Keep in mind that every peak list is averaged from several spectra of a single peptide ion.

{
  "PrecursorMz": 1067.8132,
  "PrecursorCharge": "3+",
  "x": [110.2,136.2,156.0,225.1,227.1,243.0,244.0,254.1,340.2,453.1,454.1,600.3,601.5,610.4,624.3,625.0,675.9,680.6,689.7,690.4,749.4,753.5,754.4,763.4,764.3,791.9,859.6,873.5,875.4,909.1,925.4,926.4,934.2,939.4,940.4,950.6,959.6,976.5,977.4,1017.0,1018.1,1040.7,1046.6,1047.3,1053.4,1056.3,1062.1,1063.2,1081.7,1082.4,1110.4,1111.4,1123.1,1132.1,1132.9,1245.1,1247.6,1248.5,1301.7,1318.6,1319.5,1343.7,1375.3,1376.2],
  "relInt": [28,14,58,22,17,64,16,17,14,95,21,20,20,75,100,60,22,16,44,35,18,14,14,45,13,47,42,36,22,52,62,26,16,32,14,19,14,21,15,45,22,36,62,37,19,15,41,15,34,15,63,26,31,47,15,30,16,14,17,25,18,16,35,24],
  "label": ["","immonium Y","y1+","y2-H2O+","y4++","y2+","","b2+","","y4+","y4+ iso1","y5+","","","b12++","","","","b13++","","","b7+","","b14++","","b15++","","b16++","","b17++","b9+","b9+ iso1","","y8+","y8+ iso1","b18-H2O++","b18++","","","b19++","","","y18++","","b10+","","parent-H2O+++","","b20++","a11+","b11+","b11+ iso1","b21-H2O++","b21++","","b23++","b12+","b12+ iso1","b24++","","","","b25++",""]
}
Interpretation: RPEEIGAGDQGHMFGYATDETPELM[Oxidation]PLSH
Confidence: confident, 99%
Other contenders: none found
Modifications: oxidation on M25
Theoretical neutral mass: 3200.4179 Da
Share of listed intensity explained: 66%

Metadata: Species of origin: Zea mays. The technique used to fragment the peptides was HCD. Fragments were measured at unit resolution, so match them within 0.5 m/z.